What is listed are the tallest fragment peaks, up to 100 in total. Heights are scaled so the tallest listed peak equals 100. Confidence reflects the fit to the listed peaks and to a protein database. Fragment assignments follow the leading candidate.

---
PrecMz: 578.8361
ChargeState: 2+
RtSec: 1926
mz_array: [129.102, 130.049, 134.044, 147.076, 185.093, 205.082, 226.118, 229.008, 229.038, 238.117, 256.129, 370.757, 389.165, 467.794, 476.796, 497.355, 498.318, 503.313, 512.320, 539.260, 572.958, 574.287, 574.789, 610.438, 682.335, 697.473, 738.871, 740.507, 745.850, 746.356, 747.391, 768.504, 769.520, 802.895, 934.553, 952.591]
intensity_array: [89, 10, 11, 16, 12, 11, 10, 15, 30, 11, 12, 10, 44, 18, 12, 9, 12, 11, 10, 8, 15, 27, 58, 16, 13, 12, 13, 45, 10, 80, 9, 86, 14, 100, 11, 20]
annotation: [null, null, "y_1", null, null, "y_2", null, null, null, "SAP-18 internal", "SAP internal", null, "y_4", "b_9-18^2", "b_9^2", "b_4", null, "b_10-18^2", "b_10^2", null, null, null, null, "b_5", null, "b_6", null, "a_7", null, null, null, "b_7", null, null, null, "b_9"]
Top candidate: KRVIISAPSAD (0.99)
Mods: none
Calculated mass: 1155.6612 Da
Precursor error: -3.0 ppm
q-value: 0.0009
Protein: Glyceraldehyde-3-phosphate dehydrogenase (GAPDH, P04406)
Protein positions: 117-127
Protein's organism: Homo sapiens
Neutral mass: 1155.658 Da
Peptide ends: one end was not made by the enzyme

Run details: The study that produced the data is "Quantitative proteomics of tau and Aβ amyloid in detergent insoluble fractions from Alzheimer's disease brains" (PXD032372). The material is from Homo sapiens. Sample details: material: frontal cortex; clinical group: Alzheimer's disease. Digestion was done with Lys-N. The fragmentation method was HCD, and the measurements were made on Orbitrap Eclipse.